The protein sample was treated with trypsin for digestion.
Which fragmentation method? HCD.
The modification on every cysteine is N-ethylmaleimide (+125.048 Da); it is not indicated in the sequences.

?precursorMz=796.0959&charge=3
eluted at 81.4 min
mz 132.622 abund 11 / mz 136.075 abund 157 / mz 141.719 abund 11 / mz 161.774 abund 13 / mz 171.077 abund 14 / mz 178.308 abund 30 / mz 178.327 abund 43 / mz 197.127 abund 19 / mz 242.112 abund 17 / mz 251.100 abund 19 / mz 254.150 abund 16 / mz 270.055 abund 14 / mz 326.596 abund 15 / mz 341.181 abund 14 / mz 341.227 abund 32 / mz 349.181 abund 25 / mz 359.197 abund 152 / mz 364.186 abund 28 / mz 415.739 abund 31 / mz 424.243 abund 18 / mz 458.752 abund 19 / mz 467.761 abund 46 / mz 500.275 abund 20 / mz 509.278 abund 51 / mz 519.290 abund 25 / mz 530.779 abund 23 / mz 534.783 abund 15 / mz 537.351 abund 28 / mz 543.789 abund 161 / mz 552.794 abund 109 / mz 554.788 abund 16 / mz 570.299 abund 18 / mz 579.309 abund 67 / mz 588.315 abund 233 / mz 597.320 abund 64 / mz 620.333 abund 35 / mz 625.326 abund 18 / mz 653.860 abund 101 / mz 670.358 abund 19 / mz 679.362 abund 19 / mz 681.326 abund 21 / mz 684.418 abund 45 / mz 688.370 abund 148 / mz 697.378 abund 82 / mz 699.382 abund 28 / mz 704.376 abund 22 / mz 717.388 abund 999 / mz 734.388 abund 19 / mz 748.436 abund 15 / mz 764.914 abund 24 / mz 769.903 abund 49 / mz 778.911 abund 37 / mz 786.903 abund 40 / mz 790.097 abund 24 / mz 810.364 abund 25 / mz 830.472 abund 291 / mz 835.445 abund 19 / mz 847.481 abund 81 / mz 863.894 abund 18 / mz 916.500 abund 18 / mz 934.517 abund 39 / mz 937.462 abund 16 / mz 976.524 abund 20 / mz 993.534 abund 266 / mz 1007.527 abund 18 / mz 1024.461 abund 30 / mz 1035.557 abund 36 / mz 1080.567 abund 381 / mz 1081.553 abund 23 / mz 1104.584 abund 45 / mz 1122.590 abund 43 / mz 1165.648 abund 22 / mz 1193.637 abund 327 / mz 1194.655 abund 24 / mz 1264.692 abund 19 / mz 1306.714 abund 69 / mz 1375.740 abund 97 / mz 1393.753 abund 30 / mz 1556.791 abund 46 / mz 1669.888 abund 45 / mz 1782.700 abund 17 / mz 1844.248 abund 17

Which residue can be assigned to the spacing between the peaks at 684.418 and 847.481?
They sit 163.063 apart, and that matches tyrosine (Y) (residue mass 163.063).

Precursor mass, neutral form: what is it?
The expression (m/z − 1.00728) × 3 evaluates to 2385.266 Da.

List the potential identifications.
ALRPVFYSTSALSYLPTGLSSR (0.99)

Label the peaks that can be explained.
349.18 -> y3 | 519.29 -> y5 | 620.33 -> y6 | 717.39 -> y7 | 359.20 -> y7++ | 830.47 -> y8 | 415.74 -> y8++ | 993.53 -> y9 | 1080.57 -> y10 | 1264.69 -> y12 | 341.23 -> b3 | 537.35 -> b5 | 684.42 -> b6 | 847.48 -> b7 | 424.24 -> b7++ | 934.52 -> b8 | 467.76 -> b8++ | 1035.56 -> b9 | 1122.59 -> b10 | 1193.64 -> b11 | 597.32 -> b11++ | 1306.71 -> b12 | 653.86 -> b12++ | 1393.75 -> b13 | 697.38 -> b13++ | 1556.79 -> b14 | 778.91 -> b14++ | 1669.89 -> b15 | 835.45 -> b15++ | 699.38 -> y7-H2O | 976.52 -> y9-NH3 | 916.50 -> b8-H2O | 458.75 -> b8-H2O++ | 509.28 -> b9-H2O++ | 1104.58 -> b10-H2O | 552.79 -> b10-H2O++ | 588.32 -> b11-H2O++ | 1375.74 -> b13-H2O | 688.37 -> b13-H2O++ | 769.90 -> b14-H2O++ | 790.10 -> p-H2O+++ | 197.13 -> int. PV | 251.10 -> int. YS | 364.19 -> int. LSY | 136.08 -> Imm-Y

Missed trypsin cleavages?
Zero.

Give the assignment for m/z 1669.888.
The signal at m/z 1669.888 corresponds to b15, namely the first 15 residues (ALRPVFYSTSALSYL), charge 1+.

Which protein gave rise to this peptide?
Uncharacterized conserved protein (DUF2305)-domain containing protein (AAT19DRAFT_14308, A0A2T0ABD0, Rhodotorula toruloides), residues 300 to 321; the same sequence is also encoded elsewhere (other genes: 2).

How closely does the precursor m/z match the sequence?
The calculated m/z is 796.0970, so the error is -1.4 ppm.